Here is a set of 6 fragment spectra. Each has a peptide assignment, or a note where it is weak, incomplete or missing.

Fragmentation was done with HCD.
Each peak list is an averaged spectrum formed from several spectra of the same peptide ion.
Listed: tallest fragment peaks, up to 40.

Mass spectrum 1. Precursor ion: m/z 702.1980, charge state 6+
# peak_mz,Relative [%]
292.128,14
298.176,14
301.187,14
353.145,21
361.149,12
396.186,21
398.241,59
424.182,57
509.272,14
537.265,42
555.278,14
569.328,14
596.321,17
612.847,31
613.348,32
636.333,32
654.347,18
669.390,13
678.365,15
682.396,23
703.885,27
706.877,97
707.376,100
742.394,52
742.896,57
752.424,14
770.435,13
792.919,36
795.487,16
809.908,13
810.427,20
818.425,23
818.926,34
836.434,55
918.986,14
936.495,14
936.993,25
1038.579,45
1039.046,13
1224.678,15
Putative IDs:
#1 ESGPALVKPTQTLTLTC[Carbamidomethyl]TFSGFSLSTAGMSVGWIRQPPGK (0.90)
Molecular formula: C187H299N49O57S2
Residues whose order the peaks leave open: E1-L6, K8-F22, S23-L24, G32-W33, R35-Q36, P38-K40
Annotated peaks: 301.187 [y3 +PGK], 398.241 [y4 +P], 682.396 [y6 +RQ], 795.487 [y7 +I], 1038.579 [y9 +GW], 569.328 [y10++ +V], 1224.678 [y11 +S], 612.847 [y11++], 678.365 [y12++ +M], 706.877 [y13++ +G], 742.394 [y14++ +A], 792.919 [y15++ +T], 836.434 [y16++ +S], 936.495 [y18++ +SL], 555.278 [b6], 654.347 [b7 +V], 509.272 [y5-NH3], 353.145 [b4-H2O], 424.182 [b5-H2O], 537.265 [b6-H2O], 636.333 [b7-H2O], 596.321 [b12-H2O++], 703.885 [b14-NH3++], 292.128 [FSG internal], 361.149 [TAGM internal], 613.348 [y11++ 13C], 707.376 [y13++ 13C], 742.896 [y14++ 13C], 936.993 [y18++ 13C]

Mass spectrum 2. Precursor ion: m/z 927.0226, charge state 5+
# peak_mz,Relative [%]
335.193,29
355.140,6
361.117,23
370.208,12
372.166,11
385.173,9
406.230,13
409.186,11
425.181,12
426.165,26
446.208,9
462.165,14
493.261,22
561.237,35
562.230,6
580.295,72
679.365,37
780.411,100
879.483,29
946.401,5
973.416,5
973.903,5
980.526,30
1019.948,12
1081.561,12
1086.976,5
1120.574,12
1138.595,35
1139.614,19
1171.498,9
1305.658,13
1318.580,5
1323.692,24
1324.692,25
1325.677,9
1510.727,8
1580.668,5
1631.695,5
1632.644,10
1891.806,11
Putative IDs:
#1 VTNMDPADTATYYC[Carbamidomethyl]ARDMIFNFYFDVWGQGTTVTVSSASTK (0.90)
Molecular formula: C205H300N50O67S3
Residues whose order the peaks leave open: V1-M4, P6-D17, M18-W27, G28-Q29, S39-K41
Annotated peaks: 335.193 [y3 +STK], 406.230 [y4 +A], 493.261 [y5 +S], 580.295 [y6 +S], 679.365 [y7 +V], 780.411 [y8 +T], 879.483 [y9 +V], 980.526 [y10 +T], 1081.561 [y11 +T], 1138.595 [y12 +G], 1323.692 [y14 +GQ], 446.208 [b4], 561.237 [b5 +D], 973.416 [b17++], 1120.574 [y12-H2O], 1305.658 [y14-H2O], 361.117 [NMD internal], 372.166 [WGQ internal], 385.173 [PADT internal], 409.186 [FNF internal], 425.181 [NFY internal], 426.165 [YFD internal], 462.165 [TNMD internal], 973.903 [b17++ 13C], 1139.614 [y12 13C], 1324.692 [y14 13C], 1325.677 [y14 13C2]

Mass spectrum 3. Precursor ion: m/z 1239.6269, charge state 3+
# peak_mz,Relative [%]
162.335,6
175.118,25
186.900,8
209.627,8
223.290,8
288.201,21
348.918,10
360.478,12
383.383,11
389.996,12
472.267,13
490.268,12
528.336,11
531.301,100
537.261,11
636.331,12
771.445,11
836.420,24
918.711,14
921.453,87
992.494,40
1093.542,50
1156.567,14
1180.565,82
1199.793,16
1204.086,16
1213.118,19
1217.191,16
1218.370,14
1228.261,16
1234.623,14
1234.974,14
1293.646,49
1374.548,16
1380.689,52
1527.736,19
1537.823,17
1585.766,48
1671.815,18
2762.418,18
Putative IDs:
#1 ESGPALVKPTQTLTLTC[Carbamidomethyl]TFSGFSLSTAGM[Oxidation]SVGWIR (0.90)
Molecular formula: C164H262N42O52S2
Residues whose order the peaks leave open: E1-F19, S20-G21, G28-V31, G32-W33
Annotated peaks: 175.118 [y1 +R], 288.201 [y2 +I], 531.301 [y4 +GW], 921.453 [y8], 992.494 [y9 +A], 1093.542 [y10 +T], 1180.565 [y11 +S], 1293.646 [y12 +L], 1380.689 [y13 +S], 1527.736 [y14 +F], 1671.815 [y16 +SG], 836.420 [y16++], 537.261 [b6-H2O], 636.331 [b7-H2O], 1204.086 [b23-NH3++]

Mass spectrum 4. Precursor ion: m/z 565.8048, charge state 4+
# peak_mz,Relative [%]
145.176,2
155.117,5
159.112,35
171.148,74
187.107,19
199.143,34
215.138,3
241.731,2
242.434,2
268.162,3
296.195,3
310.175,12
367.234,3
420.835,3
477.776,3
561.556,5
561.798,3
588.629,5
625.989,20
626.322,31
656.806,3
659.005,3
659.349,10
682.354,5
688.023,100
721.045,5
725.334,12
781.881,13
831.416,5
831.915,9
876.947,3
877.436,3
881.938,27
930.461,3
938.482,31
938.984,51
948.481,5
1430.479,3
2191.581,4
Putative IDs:
#1 VVSVLTVLHQDWLNGK[Oxidation]EYK[Oxidation] (0.99)
Molecular formula: C103H162N26O31
Residues whose order the peaks leave open: Q10-K19
Annotated peaks: 656.806 [y10++], 725.334 [y11++ +H], 781.881 [y12++ +L], 831.416 [y13++ +V], 881.938 [y14++ +T], 938.482 [y15++ +L], 625.989 [y15+++], 659.005 [y16+++ +V], 688.023 [y17+++ +S], 721.045 [y18+++ +V], 199.143 [b2 +VV], 268.162 [b3-H2O], 367.234 [b4-H2O], 171.148 [a2], 159.112 [VS-CO internal], 187.107 [VS internal], 215.138 [LT internal], 626.322 [y15+++ 13C], 831.915 [y13++ 13C], 938.984 [y15++ 13C]

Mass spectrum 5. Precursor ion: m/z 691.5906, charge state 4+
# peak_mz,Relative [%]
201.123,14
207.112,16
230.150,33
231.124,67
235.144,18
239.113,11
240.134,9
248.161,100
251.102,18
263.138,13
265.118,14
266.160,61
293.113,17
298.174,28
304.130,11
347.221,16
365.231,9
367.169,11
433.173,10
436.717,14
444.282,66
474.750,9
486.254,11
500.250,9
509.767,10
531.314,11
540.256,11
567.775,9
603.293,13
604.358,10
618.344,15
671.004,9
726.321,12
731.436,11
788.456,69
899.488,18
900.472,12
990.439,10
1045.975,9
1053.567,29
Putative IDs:
#1 ADYEK[Oxidation]HKVYAC[Carbamidomethyl]EVTHQGLSSPVTK (0.90)
Molecular formula: C120H187N33O40S
Residues whose order the peaks leave open: A1-T14, H15-Q16, P21-V22, T23-K24
Annotated peaks: 248.161 [y2 +TK], 444.282 [y4 +PV], 531.314 [y5 +S], 266.160 [y5++], 618.344 [y6 +S], 731.436 [y7 +L], 788.456 [y8 +G], 1053.567 [y10 +HQ], 230.150 [y2-H2O], 899.488 [y9-NH3], 201.123 [VT internal], 235.144 [VY-CO internal], 239.113 [TH internal], 263.138 [VY internal], 265.118 [YE-CO internal], 293.113 [YE internal], 298.174 [PVT internal], 365.231 [HKV internal], 367.169 [THQ internal]

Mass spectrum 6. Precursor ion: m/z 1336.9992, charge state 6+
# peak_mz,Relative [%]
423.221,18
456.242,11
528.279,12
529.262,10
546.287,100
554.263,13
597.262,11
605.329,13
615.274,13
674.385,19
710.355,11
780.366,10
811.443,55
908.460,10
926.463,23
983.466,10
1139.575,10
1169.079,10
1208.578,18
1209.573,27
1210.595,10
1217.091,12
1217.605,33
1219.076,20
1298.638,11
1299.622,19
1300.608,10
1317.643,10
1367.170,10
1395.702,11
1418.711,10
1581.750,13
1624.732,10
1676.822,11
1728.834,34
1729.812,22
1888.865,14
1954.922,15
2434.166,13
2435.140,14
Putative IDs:
#1 STSGGTAALGC[Carbamidomethyl]LVKDYFPEPVTVSWNSGALTSGVHTFPAVLQSSGLYSLSSVVTVPSSSLGTQTYIC[Carbamidomethyl]NVN[Deamidated]HKPSNTK (0.55)
Annotated peaks: 546.287 [y5], 674.385 [y6 +K], 811.443 [y7 +H], 926.463 [y8 +N[Deamidated]], 1139.575 [y10 +NV], 1299.622 [y11 +C[Carbamidomethyl]], 1676.822 [y14 +TYI], 1169.079 [y21++], 2434.166 [y22 +P], 1217.605 [y22++], 1317.643 [y24++ +TV], 1367.170 [y25++ +V], 1209.573 [y34+++], 1418.711 [b15], 1581.750 [b16 +Y], 1728.834 [b17 +F], 1954.922 [b19 +PE], 528.279 [y5-H2O], 529.262 [y5-NH3], 908.460 [y8-H2O], 1395.702 [y12-NH3], 1888.865 [y16-NH3], 1208.578 [y22-H2O++], 615.274 [b8-H2O], 1210.595 [b24-H2O++], 423.221 [PEPV internal], 554.263 [KDYF internal], 1300.608 [y11 13C], 1729.812 [b17 13C], 2435.140 [y22 13C]